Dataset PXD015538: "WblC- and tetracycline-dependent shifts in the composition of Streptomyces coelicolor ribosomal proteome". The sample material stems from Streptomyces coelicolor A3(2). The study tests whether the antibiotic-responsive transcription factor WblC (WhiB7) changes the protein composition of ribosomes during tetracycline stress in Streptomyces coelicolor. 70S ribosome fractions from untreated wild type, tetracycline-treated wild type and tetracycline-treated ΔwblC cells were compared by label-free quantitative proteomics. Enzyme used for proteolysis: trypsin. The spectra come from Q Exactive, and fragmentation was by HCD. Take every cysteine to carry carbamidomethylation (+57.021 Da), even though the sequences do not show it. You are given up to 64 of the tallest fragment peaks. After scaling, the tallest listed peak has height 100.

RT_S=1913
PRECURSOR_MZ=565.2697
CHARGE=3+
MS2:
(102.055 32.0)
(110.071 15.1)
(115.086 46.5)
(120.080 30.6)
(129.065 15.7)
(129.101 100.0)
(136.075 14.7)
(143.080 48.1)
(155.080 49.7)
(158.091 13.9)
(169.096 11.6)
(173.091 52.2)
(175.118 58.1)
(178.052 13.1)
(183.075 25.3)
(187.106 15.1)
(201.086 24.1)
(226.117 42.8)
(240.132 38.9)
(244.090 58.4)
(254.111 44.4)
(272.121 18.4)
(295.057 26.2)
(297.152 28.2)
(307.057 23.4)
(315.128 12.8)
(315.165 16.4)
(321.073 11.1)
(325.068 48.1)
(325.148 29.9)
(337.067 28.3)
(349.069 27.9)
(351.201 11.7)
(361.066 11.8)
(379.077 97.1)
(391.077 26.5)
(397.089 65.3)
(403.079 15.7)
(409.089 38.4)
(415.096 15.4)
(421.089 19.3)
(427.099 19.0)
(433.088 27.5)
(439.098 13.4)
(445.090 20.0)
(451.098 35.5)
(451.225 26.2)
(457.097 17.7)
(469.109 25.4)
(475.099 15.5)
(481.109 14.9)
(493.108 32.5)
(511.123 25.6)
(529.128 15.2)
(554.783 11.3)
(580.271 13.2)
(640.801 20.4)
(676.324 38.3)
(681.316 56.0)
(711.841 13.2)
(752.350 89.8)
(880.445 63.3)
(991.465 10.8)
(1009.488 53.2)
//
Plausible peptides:
1. EAAAAGDVEKATEFQ(+0.98)R [0.98]
Mods: deamidation on Q15
Calculated monoisotopic mass: 1692.7955 Da
Error: -4.8 ppm
Explained intensity: 42%
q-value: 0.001
Protein match: Small ribosomal subunit protein bS20 (rpsT, Q9RDM3)
Precursor neutral mass: 1692.787 Da
Peak assignments: y6 (752.350), y7 (880.445), int. AGD (244.090), y1 (175.118), y5 (681.316), y8 (1009.488), a2 (173.091), b3-H2O (254.111), y3(2+) (226.117), y12(2+) (676.324), a1 (102.055), imm F (120.080), b4-H2O (325.148), y3 (451.225), b2-H2O (183.075), b2 (201.086), y11(2+) (640.801), b3 (272.121), y1-NH3 (158.091), y4 (580.271), y13(2+) (711.841), int. AAGD (315.128), y9(2+) (554.783)